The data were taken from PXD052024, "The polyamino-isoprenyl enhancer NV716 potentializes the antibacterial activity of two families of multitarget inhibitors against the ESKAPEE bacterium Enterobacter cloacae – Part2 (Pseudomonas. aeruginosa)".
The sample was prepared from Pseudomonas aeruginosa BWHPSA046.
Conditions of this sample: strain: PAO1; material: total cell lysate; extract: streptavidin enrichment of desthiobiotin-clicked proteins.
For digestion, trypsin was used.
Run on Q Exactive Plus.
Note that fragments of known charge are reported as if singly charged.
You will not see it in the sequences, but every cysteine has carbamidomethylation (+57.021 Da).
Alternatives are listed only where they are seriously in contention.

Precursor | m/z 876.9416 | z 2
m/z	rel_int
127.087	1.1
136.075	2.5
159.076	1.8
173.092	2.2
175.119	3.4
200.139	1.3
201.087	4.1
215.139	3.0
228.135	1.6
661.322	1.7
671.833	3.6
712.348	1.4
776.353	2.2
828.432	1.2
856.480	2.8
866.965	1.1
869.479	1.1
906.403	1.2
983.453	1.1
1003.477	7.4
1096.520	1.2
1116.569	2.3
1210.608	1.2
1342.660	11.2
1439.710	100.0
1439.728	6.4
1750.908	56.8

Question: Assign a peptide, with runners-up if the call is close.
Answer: AELPPELNLDEQQTR
Est. probability: 99%

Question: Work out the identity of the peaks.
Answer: y12 = 1439.71 | y11 = 1342.66 | y8 = 1003.48 | b2 = 201.09 | y11++ = 671.83 | y1 = 175.12 | y9 = 1116.57 | y6 = 776.35 | a2 = 173.09 | y5 = 661.32 | internal LN = 228.14 | internal LN-CO = 200.14

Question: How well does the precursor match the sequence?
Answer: We calculate m/z 876.9418, so the error is -0.2 ppm.